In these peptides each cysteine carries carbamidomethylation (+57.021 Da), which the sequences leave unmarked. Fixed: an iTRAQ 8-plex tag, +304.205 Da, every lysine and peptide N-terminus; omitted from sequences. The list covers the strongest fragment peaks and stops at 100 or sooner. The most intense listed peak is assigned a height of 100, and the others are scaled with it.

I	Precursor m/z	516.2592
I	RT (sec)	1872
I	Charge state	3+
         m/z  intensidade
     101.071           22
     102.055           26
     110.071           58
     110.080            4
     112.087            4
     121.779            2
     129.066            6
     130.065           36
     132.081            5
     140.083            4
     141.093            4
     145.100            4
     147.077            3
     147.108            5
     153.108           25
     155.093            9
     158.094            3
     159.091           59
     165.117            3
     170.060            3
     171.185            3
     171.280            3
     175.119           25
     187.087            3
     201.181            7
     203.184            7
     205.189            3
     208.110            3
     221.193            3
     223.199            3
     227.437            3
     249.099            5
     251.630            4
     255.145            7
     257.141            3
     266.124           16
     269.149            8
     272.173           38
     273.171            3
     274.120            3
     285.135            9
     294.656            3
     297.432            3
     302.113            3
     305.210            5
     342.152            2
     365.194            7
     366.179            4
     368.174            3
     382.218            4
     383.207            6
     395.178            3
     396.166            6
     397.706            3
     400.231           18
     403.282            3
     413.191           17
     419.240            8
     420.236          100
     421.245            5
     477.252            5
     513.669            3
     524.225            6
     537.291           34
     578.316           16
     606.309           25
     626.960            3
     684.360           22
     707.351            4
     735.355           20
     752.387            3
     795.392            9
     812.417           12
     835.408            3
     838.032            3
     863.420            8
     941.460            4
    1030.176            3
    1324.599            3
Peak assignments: y1 +R (175.119), y2 +P (272.173), y3 +Q (400.231), y4 +H (537.291), y4^2 (269.149), y5 +F (684.360), y6 +Q (812.417), y7 +E (941.460), b1 +D (420.236), b3 +WE (735.355), b4 +Q (863.420), y1-NH3 (158.094), y2-NH3 (255.145), y3-H2O (382.218), y3-NH3 (383.207), y6-NH3 (795.392), a2 (578.316), FH-CO internal (257.141), HQ internal (266.124), FH internal (285.135), QFH internal (413.191), imm Q (101.071), imm E (102.055), imm H (110.071), imm R-NH3 (112.087), imm W (159.091), tag ion (305.210)
Sequence: DWEQFHQPR
Reliability: 99%
Calculated monoisotopic mass: 1545.7631 Da
Error: -4.8 ppm
Matched intensity: 66%
Bonds covered: 8 of 8
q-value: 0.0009
Precursor neutral mass: 1545.756 Da

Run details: Source species: Capra hircus. Proteolytic enzyme: trypsin. Run on Q Exactive HF.